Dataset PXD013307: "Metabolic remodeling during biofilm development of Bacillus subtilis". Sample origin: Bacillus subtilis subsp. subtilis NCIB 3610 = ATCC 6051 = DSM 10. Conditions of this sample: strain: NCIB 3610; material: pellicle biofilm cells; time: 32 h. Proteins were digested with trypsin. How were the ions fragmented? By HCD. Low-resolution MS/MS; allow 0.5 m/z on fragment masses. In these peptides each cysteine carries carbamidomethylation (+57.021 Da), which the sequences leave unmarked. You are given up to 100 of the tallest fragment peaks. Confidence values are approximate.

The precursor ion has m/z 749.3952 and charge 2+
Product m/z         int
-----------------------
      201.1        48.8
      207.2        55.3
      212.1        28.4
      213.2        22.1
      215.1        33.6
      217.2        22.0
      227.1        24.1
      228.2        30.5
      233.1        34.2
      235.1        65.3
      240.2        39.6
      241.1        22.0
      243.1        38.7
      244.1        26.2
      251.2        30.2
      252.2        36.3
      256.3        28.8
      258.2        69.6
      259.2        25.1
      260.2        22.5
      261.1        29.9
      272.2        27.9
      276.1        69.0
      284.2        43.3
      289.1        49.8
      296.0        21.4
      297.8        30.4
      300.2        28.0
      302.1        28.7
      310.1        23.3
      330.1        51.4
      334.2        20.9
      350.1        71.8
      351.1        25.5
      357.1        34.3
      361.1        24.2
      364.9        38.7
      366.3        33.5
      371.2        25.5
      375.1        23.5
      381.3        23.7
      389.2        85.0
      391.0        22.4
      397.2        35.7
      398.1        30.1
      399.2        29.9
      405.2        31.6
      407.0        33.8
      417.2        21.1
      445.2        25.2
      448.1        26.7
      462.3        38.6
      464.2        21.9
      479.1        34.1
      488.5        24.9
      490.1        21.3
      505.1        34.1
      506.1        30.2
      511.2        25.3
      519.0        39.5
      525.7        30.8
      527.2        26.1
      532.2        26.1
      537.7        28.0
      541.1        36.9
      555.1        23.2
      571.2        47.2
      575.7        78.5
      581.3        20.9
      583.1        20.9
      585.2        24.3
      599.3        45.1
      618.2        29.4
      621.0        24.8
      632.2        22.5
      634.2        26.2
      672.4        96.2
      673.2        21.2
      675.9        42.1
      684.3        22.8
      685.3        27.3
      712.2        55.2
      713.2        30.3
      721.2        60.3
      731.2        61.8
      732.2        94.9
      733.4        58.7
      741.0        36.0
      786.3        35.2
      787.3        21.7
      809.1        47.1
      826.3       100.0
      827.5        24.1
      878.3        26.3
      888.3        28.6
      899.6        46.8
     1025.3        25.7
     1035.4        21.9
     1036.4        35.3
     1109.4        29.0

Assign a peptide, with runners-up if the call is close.
FSLNHLNPWLEK
How sure: almost certain

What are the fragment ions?
276.1 → y(2)
389.2 → y(3)
672.4 → y(5)
786.3 → y(6)
899.6 → y(7)
519.0 → y(8)++
675.9 → y(11)++
235.1 → b(2)
462.3 → b(4)
599.3 → b(5)
826.3 → b(7)
1109.4 → b(9)
371.2 → y(3)-H2O
330.1 → b(3)-H2O
445.2 → b(4)-NH3
581.3 → b(5)-H2O
207.2 → a(2)
684.3 → a(6)
673.2 → y(5) isotope
787.3 → y(6) isotope
827.5 → b(7) isotope

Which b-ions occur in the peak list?
b2, b4, b5, b7 and b9.

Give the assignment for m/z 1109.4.
The ion at m/z 1109.4 is b(9), corresponding to the first 9 residues (FSLNHLNPW), charge 1+.

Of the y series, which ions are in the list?
y2, y3, y5, y6, y7, y8 and y11.

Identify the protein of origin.
Uncharacterized protein YceG (yceG, O34809), residues 163 to 174.